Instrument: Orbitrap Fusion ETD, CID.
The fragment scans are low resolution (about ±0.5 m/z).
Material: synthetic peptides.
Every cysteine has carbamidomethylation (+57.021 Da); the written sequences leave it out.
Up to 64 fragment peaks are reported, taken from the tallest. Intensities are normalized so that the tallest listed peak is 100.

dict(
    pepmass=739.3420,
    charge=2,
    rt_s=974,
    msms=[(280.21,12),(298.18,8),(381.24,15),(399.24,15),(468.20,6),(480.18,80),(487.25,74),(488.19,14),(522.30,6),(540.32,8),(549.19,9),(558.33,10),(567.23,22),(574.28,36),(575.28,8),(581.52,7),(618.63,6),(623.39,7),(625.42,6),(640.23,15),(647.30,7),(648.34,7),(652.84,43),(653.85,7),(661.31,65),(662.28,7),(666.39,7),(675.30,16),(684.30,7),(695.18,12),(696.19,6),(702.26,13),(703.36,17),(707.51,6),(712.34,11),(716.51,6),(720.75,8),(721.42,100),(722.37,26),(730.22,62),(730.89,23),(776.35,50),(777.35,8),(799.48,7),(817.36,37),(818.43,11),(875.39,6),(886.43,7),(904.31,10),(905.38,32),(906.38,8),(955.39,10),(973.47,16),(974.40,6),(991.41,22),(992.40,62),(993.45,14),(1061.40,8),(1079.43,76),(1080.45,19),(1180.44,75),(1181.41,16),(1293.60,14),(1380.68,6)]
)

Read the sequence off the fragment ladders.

The precursor at m/z 739.3420, charge 2+, has a neutral mass of 1476.669 Da.

We read the y series from the C-terminus, starting from water plus a proton (19.018):
y? 487.25: +468.23 = a gap (residues unknown)
y? 574.28: +87.03 = S
y? 661.31: +87.03 = S
y? 776.35: +115.04 = D
y? 905.38: +129.03 = E
y? 992.40: +87.02 = S
y? 1079.43: +87.03 = S
y? 1180.44: +101.01 = T
y? 1293.60: +113.16 = L/I
y? 1380.68: +87.08 = S
From: last y ion; to: whole peptide (MH+); difference: 97.00 = P

Start at 1.007 (a proton) and follow the b series from the N-terminus:
b? 298.18: +297.17 = a gap, perhaps C(+57.02) + H
b? 399.24: +101.06 = T
b? 702.26: +303.02 = a gap, perhaps F + R, or M(+15.99) + R
b? 817.36: +115.10 = D
b? 904.31: +86.95 = S
b? 991.41: +87.10 = S
Step from the last b ion to MH+ less water: 468.26 = a gap (residues unknown)

Sequence with mass gaps: PSLTSSEDSS<468.23>. I and L are not distinguished.

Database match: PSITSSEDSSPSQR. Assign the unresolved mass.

468.23 = PSQR (calculated 468.244)
Total: 1476.669 Da calculated, 1476.669 Da from the precursor.

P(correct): 0.99
Ion assignments: {"280.21": "b3-H2O", "298.18": "b3", "381.24": "b4-H2O", "399.24": "b4", "468.20": "b5-H2O", "487.25": "y4", "488.19": "y4 isotope", "540.32": "y10 2+", "574.28": "y5", "575.28": "y5 isotope", "647.30": "y12 2+", "661.31": "y6", "662.28": "y6 isotope", "684.30": "b7-H2O", "702.26": "b7", "730.22": "parent-H2O 2+", "776.35": "y7", "777.35": "y7 isotope", "799.48": "b8-H2O", "817.36": "b8", "818.43": "b8 isotope", "886.43": "b9-H2O", "904.31": "b9", "905.38": "y8", "906.38": "y8 isotope", "973.47": "b10-H2O", "991.41": "b10", "992.40": "y9", "993.45": "y9 isotope", "1061.40": "y10-H2O", "1079.43": "y10", "1080.45": "y10 isotope", "1180.44": "y11", "1181.41": "y11 isotope", "1293.60": "y12", "1380.68": "y13"}